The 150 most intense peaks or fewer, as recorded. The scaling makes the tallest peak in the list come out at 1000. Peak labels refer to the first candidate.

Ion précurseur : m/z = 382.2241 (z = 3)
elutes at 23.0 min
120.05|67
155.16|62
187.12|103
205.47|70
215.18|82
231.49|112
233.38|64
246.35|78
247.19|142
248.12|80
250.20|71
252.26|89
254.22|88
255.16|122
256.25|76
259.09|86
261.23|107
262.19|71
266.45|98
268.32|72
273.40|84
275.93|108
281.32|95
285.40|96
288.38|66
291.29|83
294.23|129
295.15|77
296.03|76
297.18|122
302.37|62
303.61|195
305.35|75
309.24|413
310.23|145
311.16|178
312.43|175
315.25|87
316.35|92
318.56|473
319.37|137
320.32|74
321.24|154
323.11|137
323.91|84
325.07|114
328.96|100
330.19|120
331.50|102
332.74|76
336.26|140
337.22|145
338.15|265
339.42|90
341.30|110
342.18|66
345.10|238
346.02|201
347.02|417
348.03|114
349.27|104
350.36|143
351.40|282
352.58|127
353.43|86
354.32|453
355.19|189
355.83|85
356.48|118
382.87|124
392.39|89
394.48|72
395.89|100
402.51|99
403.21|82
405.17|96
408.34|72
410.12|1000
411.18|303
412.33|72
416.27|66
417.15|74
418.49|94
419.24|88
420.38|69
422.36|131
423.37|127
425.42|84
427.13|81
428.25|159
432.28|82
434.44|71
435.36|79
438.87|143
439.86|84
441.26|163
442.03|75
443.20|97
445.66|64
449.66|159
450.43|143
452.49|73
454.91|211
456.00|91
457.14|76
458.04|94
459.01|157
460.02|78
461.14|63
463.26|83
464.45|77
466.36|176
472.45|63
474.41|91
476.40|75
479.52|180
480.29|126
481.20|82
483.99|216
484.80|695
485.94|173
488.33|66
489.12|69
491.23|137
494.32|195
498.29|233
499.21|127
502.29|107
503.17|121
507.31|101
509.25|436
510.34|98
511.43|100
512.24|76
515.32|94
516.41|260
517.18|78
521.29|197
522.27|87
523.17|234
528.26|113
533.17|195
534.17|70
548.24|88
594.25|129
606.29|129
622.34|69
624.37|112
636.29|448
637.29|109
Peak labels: 309.24: y3 +GPK[+8.0142]; 410.12: y4 +T; 509.25: y5 +V; 255.16: y5++; 624.37: y6 +D; 516.41: y10++; 250.20: b2 +IK[+8.0142]; 521.29: b5 +GDV; 261.23: b5++; 636.29: b6 +D; 318.56: b6++; 411.18: y4 13C; 510.34: y5 13C; 522.27: b5 13C; 637.29: b6 13C
Matches:
#1 IK[+8.0142]GDVDVTGPK[+8.0142], high, 99%
Mass error: +3.0 ppm; Backbone bonds with an ion: 6 of 10; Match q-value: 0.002; Organism: Homo sapiens; Residues whose order the peaks leave open: G3-V5, G9-K11

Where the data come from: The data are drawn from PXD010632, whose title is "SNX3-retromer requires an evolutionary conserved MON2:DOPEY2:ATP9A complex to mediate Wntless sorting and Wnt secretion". The sample originates from Homo sapiens. Sample conditions: strain: RPE-1; material: cell lysate; extract: GFP nanotrap immunoprecipitation; silac channels: GFP (light), GFP-SNX3 (medium), GFP-SNX12 (heavy). Digest: trypsin. The peptide ions were fragmented by CID; the mass spectrometer was LTQ Orbitrap Velos. MS2 resolution: low (0.5 m/z tolerance).